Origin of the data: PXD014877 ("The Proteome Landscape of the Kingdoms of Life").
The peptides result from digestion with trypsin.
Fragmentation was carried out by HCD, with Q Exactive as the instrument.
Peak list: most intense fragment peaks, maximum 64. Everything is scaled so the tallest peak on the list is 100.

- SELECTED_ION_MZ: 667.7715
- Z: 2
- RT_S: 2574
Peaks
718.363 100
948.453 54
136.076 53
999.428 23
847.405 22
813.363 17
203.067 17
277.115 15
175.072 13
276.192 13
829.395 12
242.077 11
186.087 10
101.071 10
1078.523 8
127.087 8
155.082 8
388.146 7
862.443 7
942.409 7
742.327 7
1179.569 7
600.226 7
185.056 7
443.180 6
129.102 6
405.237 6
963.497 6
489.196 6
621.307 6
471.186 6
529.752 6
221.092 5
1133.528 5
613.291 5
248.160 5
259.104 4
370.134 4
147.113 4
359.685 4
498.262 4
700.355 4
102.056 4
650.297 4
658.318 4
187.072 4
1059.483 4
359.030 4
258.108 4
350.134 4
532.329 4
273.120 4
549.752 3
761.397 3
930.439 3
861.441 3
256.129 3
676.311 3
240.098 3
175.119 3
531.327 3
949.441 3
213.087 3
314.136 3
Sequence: GDYGEAEDSYTK
Probability correct: 99%
Modified residues: none
Chemical formula: C56H79N13O25
Calculated mass: 1333.5310 Da
Precursor error: -1.9 ppm
Bonds covered: 8 of 11
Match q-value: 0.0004
Organism: Gallus gallus
Observed mass: 1333.528 Da
Ion assignments:
  136.076 imm. Y
  999.428 y_9
  813.363 y_7
  942.409 y_8
  742.327 y_6
  129.102 y_1-H2O
  613.291 y_5
  248.160 y_2
  147.113 y_1
  498.262 y_4
  102.056 imm. E
  258.108 GEA internal
  350.134 YGE internal
  240.098 GEA-H2O internal